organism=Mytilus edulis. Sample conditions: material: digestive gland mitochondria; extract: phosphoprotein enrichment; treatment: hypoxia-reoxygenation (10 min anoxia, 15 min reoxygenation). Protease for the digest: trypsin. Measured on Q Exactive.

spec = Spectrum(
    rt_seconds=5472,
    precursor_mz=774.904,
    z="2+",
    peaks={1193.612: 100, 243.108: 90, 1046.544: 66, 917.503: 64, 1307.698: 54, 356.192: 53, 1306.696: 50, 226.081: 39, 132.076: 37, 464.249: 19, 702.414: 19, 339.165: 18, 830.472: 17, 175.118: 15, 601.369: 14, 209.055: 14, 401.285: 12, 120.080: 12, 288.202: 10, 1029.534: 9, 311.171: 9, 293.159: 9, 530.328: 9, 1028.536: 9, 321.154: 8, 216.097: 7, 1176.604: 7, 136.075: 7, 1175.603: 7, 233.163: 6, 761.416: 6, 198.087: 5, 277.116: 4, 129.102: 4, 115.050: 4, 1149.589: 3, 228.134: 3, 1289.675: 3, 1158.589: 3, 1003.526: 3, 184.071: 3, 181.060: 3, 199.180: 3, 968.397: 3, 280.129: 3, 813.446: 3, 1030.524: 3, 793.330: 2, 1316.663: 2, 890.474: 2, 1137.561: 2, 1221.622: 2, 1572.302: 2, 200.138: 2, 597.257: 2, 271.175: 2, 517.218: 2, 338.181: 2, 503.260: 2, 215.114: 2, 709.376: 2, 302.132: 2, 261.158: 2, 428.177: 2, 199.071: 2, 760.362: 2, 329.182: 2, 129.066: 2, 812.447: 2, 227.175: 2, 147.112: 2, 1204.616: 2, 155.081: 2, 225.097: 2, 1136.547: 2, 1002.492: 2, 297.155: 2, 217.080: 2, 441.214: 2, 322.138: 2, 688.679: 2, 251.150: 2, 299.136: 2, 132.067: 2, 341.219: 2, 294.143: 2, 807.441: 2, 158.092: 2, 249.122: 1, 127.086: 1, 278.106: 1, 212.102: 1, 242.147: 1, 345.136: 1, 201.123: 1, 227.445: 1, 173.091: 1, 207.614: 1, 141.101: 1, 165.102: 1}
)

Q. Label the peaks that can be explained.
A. 120.080 Imm-F, 155.081 int(TA-H2O), 158.092 y1-NH3, 173.091 int(TA), 175.118 y1, 198.087 int(SQ-H2O), 199.071 int(ES-H2O), 199.180 int(IL-CO), 215.114 a2, 216.097 int(SQ), 217.080 int(ES), 225.097 b2-H2O, 226.081 b2-NH3, 227.175 int(IL), 233.163 int(LF-CO), 242.147 int(QL), 243.108 b2, 249.122 int(FE-CO), 261.158 int(LF), 271.175 y2-NH3, 277.116 int(FE), 288.202 y2, 302.132 int(TAE), 338.181 b3-H2O, 339.165 b3-NH3, 345.136 int(ESQ), 356.192 b3, 401.285 y3, 503.260 b4, 530.328 y4, 601.369 y5, 702.414 y6, 813.446 y7-NH3, 830.472 y7, 917.503 y8, 1028.536 y9-H2O, 1029.534 y9-H2O 13C, 1046.544 y9, 1175.603 y10-H2O, 1176.604 y10-H2O 13C, 1193.612 y10, 1289.675 y11-NH3, 1306.696 y11, 1307.698 y11 13C

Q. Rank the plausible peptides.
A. NQLFESQTAEILR (confidence 0.99)

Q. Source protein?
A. QCR2 (MEDL_49481, A0A8S3U2W9), residues 127 to 139.

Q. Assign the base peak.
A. m/z 1193.612 = y10; the last 10 residues (FESQTAEILR), charge 1+.

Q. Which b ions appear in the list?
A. b2, b3 and b4.

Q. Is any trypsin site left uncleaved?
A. Missed cleavages: none.